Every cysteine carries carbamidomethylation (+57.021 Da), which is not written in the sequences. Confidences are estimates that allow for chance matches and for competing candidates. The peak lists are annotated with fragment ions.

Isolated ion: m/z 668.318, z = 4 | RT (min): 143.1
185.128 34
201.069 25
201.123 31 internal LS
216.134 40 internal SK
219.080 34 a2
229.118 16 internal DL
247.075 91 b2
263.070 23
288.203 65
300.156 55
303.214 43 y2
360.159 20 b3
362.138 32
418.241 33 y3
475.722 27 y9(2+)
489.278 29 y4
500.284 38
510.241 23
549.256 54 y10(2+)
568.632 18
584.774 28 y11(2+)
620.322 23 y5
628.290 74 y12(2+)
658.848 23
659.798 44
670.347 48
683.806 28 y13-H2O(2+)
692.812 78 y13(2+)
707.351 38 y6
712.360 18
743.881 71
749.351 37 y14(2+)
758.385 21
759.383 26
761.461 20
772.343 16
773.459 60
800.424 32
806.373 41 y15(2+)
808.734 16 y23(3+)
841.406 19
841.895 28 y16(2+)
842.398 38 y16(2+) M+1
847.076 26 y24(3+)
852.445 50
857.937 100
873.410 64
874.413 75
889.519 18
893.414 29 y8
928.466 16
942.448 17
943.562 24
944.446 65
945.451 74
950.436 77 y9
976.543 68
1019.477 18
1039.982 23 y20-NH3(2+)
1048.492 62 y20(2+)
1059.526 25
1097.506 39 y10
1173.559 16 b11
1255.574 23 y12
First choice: MDLSKPSTQANLESAFGGESMAN(deam)RK
Confidence: near certain
PTMs: deamidation on N23 | Molecular formula: C110H180N32O41S2 | Share of listed intensity explained: 46% | Bonds covered: 18 of 24 | Precursor neutral mass: 2669.243 Da | Residues whose order the peaks leave open: S4-K5, P6-Q9, G18-E19, R24-K25

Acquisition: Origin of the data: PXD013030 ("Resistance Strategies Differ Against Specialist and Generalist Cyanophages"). Experimental condition: organism: Synechococcus; treatment: cyanophage infection. The peptides come from proteins digested with trypsin. Fragmentation by HCD; spectra measured on Q Exactive.